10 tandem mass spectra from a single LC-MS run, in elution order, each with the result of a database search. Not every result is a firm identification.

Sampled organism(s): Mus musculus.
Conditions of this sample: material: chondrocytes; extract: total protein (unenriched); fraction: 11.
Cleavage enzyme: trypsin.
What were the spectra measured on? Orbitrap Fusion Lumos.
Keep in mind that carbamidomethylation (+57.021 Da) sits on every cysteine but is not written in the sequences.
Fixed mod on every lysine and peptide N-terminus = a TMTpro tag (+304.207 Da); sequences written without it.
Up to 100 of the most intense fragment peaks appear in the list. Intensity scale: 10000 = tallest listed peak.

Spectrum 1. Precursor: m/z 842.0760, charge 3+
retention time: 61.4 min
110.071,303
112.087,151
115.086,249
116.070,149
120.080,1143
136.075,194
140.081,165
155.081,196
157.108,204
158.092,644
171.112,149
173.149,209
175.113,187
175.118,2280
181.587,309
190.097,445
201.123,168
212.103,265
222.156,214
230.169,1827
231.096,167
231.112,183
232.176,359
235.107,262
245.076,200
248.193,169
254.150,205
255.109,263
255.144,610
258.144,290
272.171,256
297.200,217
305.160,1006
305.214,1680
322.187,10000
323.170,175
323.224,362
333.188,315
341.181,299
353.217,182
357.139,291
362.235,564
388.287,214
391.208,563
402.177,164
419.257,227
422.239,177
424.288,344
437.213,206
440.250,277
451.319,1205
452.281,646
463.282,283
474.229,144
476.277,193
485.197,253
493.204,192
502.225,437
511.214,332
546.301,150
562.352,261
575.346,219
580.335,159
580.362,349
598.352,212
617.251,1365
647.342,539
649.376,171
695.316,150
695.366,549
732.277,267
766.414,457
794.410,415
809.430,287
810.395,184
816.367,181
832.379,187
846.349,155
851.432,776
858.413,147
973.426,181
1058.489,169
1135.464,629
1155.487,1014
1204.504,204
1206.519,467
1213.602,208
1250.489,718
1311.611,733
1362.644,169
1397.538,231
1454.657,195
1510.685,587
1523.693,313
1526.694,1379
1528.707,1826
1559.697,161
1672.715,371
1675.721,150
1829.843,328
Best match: FQN[Deamidated]DRTEDEQFNDEK [probable]
Modifications: deamidation on N3
Calculated monoisotopic mass: 2523.2011 Da
Precursor error: +2.0 ppm
Cleavages seen: 8 of 14
Protein: Calcium-binding protein 39 (Cab39, Q06138)
Observed mass: 2523.206 Da
Order not shown by the fragments: R5-D8, E9-F11, N12-D13
Peaks accounted for: 305.214 whole tag | 451.319 y1 | 120.080 immonium F | 1311.611 b8 | 452.281 b1 | 695.366 b3 | 580.362 y2 | 424.288 a1 | 809.430 y4 | 562.352 y2-H2O | 1213.602 y7 | 810.395 b4 | 580.335 b2 | 112.087 immonium R-NH3

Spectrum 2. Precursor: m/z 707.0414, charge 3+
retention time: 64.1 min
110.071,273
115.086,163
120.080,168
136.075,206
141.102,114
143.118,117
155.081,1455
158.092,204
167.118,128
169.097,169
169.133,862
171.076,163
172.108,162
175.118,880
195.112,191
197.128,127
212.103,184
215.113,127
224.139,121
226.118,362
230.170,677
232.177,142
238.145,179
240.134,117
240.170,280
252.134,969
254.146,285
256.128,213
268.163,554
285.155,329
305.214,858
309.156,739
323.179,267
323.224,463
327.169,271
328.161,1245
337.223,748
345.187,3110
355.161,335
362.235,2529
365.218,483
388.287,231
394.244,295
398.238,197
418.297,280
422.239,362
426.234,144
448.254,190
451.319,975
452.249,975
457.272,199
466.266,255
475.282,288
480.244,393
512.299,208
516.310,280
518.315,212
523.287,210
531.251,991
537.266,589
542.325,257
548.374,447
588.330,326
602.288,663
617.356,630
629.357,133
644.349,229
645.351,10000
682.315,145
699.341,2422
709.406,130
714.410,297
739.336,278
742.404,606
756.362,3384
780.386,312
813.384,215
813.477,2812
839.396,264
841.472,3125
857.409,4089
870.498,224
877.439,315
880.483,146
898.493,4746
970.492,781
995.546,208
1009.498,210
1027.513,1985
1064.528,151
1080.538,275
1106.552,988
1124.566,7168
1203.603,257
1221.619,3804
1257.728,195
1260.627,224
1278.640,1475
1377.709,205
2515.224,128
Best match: GP[Oxidation]P[Oxidation]GPVGPPGLTGPAGEP[Oxidation]GR [favoured]
Observed mass: 2118.102 Da
Peaks accounted for: 645.351 b4 | 1124.566 y12 | 898.493 b7 | 857.409 y9 | 1221.619 y13 | 756.362 y8 | 841.472 b6 | 345.187 y3 | 813.477 a6 | 362.235 b1 | 699.341 y7 | 1027.513 y11 | 1278.640 y14 | 155.081 internal-GP | 328.161 y3-NH3 | 531.251 y5 | 1106.552 y12-H2O | 252.134 internal-GPP | 175.118 y1 | 169.133 internal-PV-CO | 305.214 whole tag | 970.492 y10 | 309.156 internal-GPPG | 602.288 y6 | 617.356 a4 | 742.404 b5 | 537.266 internal-P[Oxidation]P[Oxidation]GPVG | 268.163 internal-PGL | 365.218 internal-PPGL | 480.244 internal-P[Oxidation]P[Oxidation]GPV | 226.118 internal-GPA | 355.161 internal-PAGE | 588.330 b3 | 714.410 a5 | 475.282 b2 | 739.336 y8-NH3 | 839.396 y9-H2O | 1203.603 y13-H2O | 466.266 internal-PPGLT | 870.498 a7 | 1260.627 y14-H2O | 256.128 internal-TGP | 523.287 internal-PPGLTG | 1009.498 y11-H2O | 995.546 b8 | 1377.709 y15 | 158.092 y1-NH3 | 457.272 b2-H2O | 195.112 internal-PP | 448.254 internal-PVGPP | 169.097 internal-PA | 171.076 internal-P[Oxidation]G | 880.483 b7-H2O | 682.315 y7-NH3 | 426.234 internal-PGLTG | 167.118 internal-PP-CO | 215.113 y2-NH3 | 197.128 internal-PV | 141.102 internal-PA-CO

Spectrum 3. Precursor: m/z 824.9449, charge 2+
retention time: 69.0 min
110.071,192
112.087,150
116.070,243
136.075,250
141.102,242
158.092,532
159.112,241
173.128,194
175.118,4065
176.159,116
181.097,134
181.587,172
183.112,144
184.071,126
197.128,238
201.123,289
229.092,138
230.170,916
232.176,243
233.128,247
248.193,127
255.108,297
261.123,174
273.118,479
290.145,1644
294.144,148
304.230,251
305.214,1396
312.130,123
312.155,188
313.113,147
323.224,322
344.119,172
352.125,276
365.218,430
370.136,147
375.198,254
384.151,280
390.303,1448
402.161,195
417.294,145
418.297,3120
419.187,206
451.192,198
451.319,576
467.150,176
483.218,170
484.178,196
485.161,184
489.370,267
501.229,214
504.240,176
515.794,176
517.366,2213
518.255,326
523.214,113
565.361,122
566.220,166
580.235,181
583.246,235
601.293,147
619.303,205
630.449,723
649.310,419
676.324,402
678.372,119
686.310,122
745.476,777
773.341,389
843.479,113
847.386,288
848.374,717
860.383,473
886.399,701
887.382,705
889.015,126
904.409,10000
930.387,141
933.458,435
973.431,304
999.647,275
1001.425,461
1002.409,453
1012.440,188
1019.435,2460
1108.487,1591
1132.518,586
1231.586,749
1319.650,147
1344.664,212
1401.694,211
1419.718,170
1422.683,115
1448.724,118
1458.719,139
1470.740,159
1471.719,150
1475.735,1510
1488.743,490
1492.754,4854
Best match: LVIN[Deamidated]GGNGTVEDR [secure]
Modifications: deamidation on N4
Calculated monoisotopic mass: 1647.8753 Da
Precursor error: -0.0 ppm
Cleavages seen: 11 of 12
Protein: CD44 antigen (Cd44, P15379)
Observed mass: 1647.875 Da
Order not shown by the fragments: G6-N7
Peaks accounted for: 904.409 y9 | 175.118 y1 | 418.297 b1 | 1019.435 y10 | 517.366 b2 | 290.145 y2 | 390.303 a1 | 305.214 whole tag | 745.476 b4 | 1231.586 y12 | 630.449 b3 | 887.382 y9-NH3 | 886.399 y9-H2O | 1132.518 y11 | 158.092 y1-NH3 | 273.118 y2-NH3 | 1001.425 y10-H2O | 1002.409 y10-NH3 | 676.324 y6 | 773.341 y7-NH3 | 518.255 y4 | 201.123 internal-TV | 847.386 y8 | 489.370 a2 | 501.229 y4-NH3 | 419.187 y3 | 619.303 y5 | 402.161 y3-NH3 | 173.128 internal-TV-CO | 344.119 internal-N[Deamidated]GGN | 112.087 immonium R-NH3 | 601.293 y5-H2O | 183.112 internal-TV-H2O | 229.092 internal-GGN

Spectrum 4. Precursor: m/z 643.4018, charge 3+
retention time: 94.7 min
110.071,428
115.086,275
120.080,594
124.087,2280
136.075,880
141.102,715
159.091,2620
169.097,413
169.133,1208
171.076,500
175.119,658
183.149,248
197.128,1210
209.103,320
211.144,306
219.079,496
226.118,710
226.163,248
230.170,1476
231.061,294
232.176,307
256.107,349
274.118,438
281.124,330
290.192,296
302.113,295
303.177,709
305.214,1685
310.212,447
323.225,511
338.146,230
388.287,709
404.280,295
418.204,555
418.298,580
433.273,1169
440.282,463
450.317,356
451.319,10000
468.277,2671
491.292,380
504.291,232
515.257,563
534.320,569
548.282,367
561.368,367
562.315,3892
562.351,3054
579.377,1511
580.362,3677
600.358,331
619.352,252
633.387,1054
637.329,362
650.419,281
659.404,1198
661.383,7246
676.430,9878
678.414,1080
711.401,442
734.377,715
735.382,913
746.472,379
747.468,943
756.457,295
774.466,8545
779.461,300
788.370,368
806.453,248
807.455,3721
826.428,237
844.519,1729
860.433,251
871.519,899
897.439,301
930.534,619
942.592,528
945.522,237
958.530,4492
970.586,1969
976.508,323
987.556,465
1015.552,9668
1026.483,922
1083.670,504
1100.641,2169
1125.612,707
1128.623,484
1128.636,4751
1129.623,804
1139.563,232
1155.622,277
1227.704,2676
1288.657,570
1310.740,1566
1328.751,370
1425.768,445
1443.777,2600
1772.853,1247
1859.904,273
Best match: QEVLPVLPAPQK via the M+1 peak [secure]
Modifications: only the fixed ones
Calculated monoisotopic mass: 1926.1799 Da
Cleavages seen: 11 of 11
Protein: Endoplasmic reticulum mannosyl-oligosaccharide 1,2-alpha-mannosidase (Man1b1, A2AJ15)
Observed mass: 1927.184 Da (M+1 peak)
Order not shown by the fragments: none
Peaks accounted for: 451.319 y1 | 676.430 y3 | 774.466 b4 | 661.383 b3 | 562.315 b2 | 562.351 y2-NH3 | 970.586 b6 | 844.519 y5 | 305.214 whole tag | 579.377 y2 | 197.128 internal-PV | 169.133 internal-PV-CO | 659.404 y3-NH3 | 433.273 b1 | 633.387 a3 | 747.468 y4 | 871.519 b5 | 141.102 internal-PA-CO | 226.118 internal-PQ | 534.320 a2 | 942.592 a6 | 1083.670 b7 | 310.212 internal-VLP | 169.097 internal-PA | 746.472 a4 | 561.368 y2-H2O | 211.144 internal-LP | 290.192 y2^2+ | 756.457 b4-H2O | 183.149 internal-LP-CO | 226.163 y1^2+

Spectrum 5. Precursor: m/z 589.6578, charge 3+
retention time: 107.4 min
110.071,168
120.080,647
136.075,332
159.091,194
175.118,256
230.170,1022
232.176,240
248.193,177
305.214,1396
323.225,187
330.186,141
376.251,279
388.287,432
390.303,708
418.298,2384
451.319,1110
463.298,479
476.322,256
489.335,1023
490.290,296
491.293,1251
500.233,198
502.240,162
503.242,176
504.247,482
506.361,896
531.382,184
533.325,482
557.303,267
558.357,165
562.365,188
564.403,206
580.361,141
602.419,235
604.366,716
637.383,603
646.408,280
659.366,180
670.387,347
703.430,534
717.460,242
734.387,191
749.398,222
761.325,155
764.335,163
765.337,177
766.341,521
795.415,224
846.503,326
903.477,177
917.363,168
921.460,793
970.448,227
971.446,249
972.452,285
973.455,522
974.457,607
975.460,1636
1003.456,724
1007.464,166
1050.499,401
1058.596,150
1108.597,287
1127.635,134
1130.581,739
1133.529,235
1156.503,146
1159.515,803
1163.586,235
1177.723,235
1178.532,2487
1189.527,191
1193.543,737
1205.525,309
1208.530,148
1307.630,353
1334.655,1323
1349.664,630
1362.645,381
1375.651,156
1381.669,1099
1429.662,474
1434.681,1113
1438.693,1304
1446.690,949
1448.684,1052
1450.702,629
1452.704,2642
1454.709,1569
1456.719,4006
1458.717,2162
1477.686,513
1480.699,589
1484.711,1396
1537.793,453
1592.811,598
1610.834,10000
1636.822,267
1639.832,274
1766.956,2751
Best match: LWIEFDGEK + a sodium ion in place of a proton (+21.982 Da) (site open) [uncertain]
Observed mass: 1765.952 Da
Peaks accounted for: 1766.956 prec | 418.298 b1 | 305.214 whole tag | 451.319 y1 | 921.460 y5 | 1130.581 b6 | 390.303 a1 | 120.080 immonium F | 1349.664 y8 | 637.383 y3 | 1050.499 y6 | 846.503 b4 | 717.460 b3 | 1163.586 y7 | 159.091 immonium W | 580.361 y2

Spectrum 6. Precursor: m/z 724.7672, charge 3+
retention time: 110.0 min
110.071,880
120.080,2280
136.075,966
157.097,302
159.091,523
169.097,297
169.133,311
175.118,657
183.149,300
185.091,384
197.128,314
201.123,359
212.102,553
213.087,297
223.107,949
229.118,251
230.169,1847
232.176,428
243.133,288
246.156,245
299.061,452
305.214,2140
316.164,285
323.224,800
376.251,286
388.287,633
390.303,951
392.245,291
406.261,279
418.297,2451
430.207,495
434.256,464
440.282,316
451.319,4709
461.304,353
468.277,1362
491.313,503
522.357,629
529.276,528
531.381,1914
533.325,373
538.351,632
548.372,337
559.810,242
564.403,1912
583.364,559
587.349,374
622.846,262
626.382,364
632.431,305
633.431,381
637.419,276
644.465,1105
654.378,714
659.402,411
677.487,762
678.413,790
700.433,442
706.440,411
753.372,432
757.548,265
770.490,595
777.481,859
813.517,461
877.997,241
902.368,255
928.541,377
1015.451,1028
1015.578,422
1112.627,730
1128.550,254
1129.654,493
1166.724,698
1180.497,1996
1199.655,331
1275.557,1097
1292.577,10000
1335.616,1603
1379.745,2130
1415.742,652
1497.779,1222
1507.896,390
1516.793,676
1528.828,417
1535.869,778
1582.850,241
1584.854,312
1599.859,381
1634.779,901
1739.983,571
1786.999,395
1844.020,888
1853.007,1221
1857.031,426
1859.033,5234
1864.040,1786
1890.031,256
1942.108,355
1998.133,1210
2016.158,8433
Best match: LLLINNAATLGDVSK with a sodium ion in place of a proton (+21.982 Da) (unlocalised) [favoured] or LIILRHGEGQWNK [outside chance]
The evidence is split between these peptides.
Observed mass: 2171.280 Da
Peaks accounted for for the first candidate: 451.319 y1 | 418.297 b1 | 305.214 whole tag | 531.381 b2 | 644.465 b3 | 390.303 a1 | 1535.869 b12 | 1415.742 y11 | 538.351 y2 | 1528.828 y12 | 637.419 y3 | 757.548 b4 | 877.997 y14^2+

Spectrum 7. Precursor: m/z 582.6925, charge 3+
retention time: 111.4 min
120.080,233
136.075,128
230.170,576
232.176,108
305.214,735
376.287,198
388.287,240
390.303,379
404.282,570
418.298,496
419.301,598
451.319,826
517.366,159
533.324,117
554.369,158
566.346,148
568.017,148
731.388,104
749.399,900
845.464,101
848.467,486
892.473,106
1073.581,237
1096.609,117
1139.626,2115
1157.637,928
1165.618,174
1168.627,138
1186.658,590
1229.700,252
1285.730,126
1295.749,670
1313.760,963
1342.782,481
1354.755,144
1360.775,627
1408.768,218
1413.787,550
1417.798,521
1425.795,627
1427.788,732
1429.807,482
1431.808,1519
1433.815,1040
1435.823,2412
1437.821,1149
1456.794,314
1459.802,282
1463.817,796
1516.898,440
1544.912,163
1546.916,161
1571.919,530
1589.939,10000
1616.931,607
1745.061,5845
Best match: no confident match
Observed mass: 1745.056 Da

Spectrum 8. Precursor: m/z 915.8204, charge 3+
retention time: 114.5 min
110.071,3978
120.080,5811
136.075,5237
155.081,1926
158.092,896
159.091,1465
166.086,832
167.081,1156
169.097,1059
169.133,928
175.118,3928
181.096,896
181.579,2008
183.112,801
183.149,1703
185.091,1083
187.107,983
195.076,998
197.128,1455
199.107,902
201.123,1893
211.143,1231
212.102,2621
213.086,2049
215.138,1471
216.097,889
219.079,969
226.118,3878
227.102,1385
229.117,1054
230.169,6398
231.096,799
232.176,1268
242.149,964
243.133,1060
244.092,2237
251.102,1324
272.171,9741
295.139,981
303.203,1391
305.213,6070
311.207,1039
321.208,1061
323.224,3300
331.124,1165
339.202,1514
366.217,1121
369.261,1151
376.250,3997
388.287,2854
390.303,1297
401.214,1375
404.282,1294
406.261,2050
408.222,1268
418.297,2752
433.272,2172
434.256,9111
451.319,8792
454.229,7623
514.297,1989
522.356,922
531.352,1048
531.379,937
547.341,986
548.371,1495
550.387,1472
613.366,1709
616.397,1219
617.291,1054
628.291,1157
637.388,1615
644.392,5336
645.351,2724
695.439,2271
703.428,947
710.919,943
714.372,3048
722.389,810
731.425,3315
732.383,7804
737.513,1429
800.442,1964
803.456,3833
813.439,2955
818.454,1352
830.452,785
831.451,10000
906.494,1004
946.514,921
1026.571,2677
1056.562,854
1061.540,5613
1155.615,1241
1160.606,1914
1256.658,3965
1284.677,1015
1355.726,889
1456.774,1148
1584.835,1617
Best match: EPLSSQDVQTVTENWLVLEPR via the M+1 peak [secure]
Modifications: only the fixed ones
Calculated monoisotopic mass: 2743.4353 Da
Cleavages seen: 17 of 20
Protein: Coiled-coil and C2 domain-containing protein 1B (Cc2d1b, Q8BRN9)
Observed mass: 2744.439 Da (M+1 peak)
Order not shown by the fragments: P2-L3, N14-L16
Peaks accounted for: 272.171 y2 | 434.256 b1 | 305.213 whole tag | 1061.540 b7 | 644.392 b3 | 1256.658 y10 | 175.118 y1 | 731.425 b4 | 1026.571 y8 | 406.261 a1 | 514.297 y4 | 800.442 b5-H2O | 1160.606 b8 | 613.366 y5 | 1584.835 y13 | 159.091 immonium W | 401.214 y3 | 818.454 b5 | 1155.615 y9 | 616.397 a3 | 331.124 internal-SQD | 628.291 internal-PLSSQD | 1456.774 y12 | 703.428 a4 | 946.514 b6 | 158.092 y1-NH3 | 1355.726 y11

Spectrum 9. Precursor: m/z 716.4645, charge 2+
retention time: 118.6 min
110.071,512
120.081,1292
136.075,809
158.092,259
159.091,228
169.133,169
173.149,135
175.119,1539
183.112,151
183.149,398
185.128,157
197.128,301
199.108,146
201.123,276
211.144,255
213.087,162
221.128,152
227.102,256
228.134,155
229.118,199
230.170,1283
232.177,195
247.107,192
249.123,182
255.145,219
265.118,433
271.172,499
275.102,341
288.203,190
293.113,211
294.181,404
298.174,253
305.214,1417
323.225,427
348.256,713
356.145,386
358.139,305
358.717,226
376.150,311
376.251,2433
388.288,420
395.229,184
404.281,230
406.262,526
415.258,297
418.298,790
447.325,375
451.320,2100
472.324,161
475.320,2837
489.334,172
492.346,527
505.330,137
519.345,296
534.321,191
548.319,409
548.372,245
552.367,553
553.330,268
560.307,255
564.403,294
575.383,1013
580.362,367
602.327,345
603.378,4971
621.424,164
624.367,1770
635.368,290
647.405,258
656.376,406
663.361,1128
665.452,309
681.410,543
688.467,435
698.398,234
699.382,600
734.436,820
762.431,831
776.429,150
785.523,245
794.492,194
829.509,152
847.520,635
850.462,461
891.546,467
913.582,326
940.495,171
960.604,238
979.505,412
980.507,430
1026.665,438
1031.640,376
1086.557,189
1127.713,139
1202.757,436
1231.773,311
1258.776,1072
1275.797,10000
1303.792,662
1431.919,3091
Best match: TIQSIIAIIR [probable]
Modifications: only the fixed ones
Calculated monoisotopic mass: 1430.9145 Da
Precursor error: -0.1 ppm
Cleavages seen: 9 of 9
Observed mass: 1430.914 Da
Order not shown by the fragments: none
Peaks accounted for: 1431.919 prec | 175.119 y1 | 305.214 whole tag | 734.436 b4 | 847.520 b5 | 406.262 b1 | 1026.665 y9 | 1031.640 b7 | 913.582 y8 | 519.345 b2 | 158.092 y1-NH3 | 647.405 b3 | 785.523 y7 | 960.604 b6 | 288.203 y2 | 472.324 y4 | 829.509 b5-H2O

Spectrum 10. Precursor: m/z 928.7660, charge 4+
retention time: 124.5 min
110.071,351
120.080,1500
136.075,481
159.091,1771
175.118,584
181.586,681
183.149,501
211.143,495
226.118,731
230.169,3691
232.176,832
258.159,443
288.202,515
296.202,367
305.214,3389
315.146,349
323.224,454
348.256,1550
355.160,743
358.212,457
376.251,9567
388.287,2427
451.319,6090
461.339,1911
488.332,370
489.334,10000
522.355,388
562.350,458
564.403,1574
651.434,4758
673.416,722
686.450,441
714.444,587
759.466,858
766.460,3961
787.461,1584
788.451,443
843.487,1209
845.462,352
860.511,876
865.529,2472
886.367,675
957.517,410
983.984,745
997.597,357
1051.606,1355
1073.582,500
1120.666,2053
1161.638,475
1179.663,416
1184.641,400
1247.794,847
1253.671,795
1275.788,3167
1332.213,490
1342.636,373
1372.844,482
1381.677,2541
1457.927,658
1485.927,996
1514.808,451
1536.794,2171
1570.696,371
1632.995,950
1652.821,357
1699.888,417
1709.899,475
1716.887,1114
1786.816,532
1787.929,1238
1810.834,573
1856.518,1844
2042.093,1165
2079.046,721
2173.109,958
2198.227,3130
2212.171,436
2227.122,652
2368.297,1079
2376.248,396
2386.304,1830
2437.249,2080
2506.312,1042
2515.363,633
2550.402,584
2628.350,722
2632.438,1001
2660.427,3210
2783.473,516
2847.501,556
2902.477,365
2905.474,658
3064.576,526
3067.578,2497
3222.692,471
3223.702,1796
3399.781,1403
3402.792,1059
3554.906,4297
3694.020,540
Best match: AIPQEKPIFLSVEDTSFQWVDSLK and a sodium ion in place of a proton (+21.982 Da), position not fixed by the fragments [probable]
Protein: Fatty acid synthase (Fasn, P19096)
Observed mass: 3711.035 Da
Peaks accounted for: 489.334 b2 | 376.251 b1 | 451.319 y1 | 651.434 y3 | 766.460 y4 | 305.214 whole tag | 1275.788 b6 | 2198.227 b14 | 865.529 y5 | 2437.249 y18 | 461.339 a2 | 1856.518 prec^2+ | 2386.304 b16 | 3223.702 y22 | 159.091 immonium W | 787.461 internal-PQEK | 564.403 y2 | 348.256 a1 | 120.080 immonium F | 1051.606 y6 | 843.487 b5 | 2368.297 b16-H2O | 1485.927 b8 | 1632.995 b9 | 1247.794 a6 | 983.984 y14^2+ | 355.160 internal-PQE | 226.118 internal-PQ | 1457.927 a8 | 2227.122 y16 | 2515.363 b17-H2O | 714.444 b4 | 2847.501 b19 | 183.149 internal-IP-CO | 211.143 internal-IP | 1372.844 b7 | 562.350 internal-EK | 358.212 internal-PIF | 1514.808 y10 | 686.450 a4 | 1179.663 y7 | 1184.641 b16-H2O^2+ | 997.597 internal-PQEKPI | 315.146 internal-QW